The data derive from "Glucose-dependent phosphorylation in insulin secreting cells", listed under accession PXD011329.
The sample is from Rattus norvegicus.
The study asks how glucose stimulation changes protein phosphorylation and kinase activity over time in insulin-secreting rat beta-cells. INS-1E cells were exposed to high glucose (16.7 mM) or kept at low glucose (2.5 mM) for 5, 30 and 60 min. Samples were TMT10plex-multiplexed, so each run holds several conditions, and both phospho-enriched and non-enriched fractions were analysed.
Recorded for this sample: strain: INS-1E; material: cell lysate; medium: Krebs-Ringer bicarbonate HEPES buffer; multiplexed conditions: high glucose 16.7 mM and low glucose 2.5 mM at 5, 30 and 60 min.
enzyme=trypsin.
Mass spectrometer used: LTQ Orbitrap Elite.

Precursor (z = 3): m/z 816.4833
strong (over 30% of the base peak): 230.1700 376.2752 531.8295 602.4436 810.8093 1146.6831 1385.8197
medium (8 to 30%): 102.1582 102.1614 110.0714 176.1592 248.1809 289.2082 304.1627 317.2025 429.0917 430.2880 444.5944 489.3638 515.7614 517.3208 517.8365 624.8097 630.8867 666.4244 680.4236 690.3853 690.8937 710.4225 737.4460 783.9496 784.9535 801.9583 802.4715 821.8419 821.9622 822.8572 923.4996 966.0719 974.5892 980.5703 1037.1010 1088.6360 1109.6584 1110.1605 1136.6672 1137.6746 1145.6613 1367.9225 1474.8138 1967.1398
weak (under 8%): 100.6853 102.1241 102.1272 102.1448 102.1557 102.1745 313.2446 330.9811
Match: [+229.1629]-SLSSTK[+229.1629]PTVNEQDLLK[+229.1629]
ID confidence: almost certain
Monoisotopic mass: 2446.4251 Da | Precursor error: +1.2 ppm | Bond coverage: 11 of 15 | Protein's organism: Rattus norvegicus | Precursor neutral mass: 2446.428 Da | Order taken from the database: S4-K6, P7-T8, Q12-D13
Annotated peaks: 376.28 (y1), 489.36 (y2), 602.44 (y3), 974.59 (y6), 1088.64 (y7), 966.07 (y13(2+)), 317.20 (b1), 430.29 (b2), 517.32 (b3), 531.83 (b6(2+)), 630.89 (b8(2+)), 680.42 (b9(2+)), 737.45 (b10(2+)), 801.96 (b11(2+)), 923.50 (b13(2+)), 289.21 (a1), 810.81 (p-17(3+)), 230.17 (intact tag)